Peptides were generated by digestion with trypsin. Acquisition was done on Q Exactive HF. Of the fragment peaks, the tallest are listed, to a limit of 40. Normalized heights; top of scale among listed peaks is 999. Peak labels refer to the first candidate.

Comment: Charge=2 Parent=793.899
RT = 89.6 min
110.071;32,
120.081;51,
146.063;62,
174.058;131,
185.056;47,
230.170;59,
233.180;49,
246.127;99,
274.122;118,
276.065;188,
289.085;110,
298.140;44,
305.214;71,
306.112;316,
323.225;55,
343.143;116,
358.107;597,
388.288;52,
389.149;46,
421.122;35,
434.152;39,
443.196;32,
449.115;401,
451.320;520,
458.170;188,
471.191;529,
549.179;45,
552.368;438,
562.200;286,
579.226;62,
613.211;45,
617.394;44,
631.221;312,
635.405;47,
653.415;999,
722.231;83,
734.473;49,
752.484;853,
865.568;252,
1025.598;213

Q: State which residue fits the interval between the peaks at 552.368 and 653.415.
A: The difference is 101.047, which corresponds to threonine (T), residue mass 101.048.

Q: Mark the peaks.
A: 451.32 y1, 552.37 y2, 653.42 y3, 752.48 y4, 865.57 y5, 1025.60 y6, 174.06 b1, 289.09 b2, 449.12 b3, 562.20 b4, 722.23 b5, 635.41 y3-H2O, 734.47 y4-H2O, 146.06 a1, 421.12 a3, 246.13 int. C[+57.0215]L-CO, 274.12 int. C[+57.0215]L, 276.07 int. DC[+57.0215], 389.15 int. DC[+57.0215]L, 434.15 int. C[+57.0215]LC[+57.0215], 549.18 int. DC[+57.0215]LC[+57.0215], 305.21 whole tag

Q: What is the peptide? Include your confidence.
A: [+42.0106]-MDC[+57.0215]LC[+57.0215]IVTTK[+304.2071] (99%)

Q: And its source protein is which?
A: Disks large homolog 4 (Dlg4, P31016), residues 1 to 10.